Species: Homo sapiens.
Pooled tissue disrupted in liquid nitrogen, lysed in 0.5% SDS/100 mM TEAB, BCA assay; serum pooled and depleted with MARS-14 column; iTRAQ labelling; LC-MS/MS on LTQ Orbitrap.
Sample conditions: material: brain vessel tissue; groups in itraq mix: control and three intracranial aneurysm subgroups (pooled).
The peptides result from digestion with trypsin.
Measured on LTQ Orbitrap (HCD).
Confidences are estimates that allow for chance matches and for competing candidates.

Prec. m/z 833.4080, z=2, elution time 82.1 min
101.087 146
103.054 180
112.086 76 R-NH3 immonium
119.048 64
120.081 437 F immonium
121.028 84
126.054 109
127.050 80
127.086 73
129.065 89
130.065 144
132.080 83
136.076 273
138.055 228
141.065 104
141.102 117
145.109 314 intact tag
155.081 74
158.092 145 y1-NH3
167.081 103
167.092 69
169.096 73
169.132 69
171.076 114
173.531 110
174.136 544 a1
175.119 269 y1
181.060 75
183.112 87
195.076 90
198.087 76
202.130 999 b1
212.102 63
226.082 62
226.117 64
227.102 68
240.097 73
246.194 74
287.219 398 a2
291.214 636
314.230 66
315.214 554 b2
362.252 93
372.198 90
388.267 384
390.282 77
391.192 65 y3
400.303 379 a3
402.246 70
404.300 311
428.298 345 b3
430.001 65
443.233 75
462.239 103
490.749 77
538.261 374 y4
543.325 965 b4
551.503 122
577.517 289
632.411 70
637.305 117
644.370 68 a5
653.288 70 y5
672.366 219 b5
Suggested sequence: [iTRAQ4plex]-GLIDEVNQDFTN[Deamidated]R (0.95)
Molecular formula: C68[13C]3H112N19[15N]O26; Calculated mass: 1664.8128 Da; Error: -6.8 ppm; Explained intensity: 52%; Bonds covered: 9 of 12; From protein: Fibrinogen alpha chain (FGA, P02671); Precursor neutral mass: 1664.801 Da; Order taken from the database: V6-Q8, T11-N12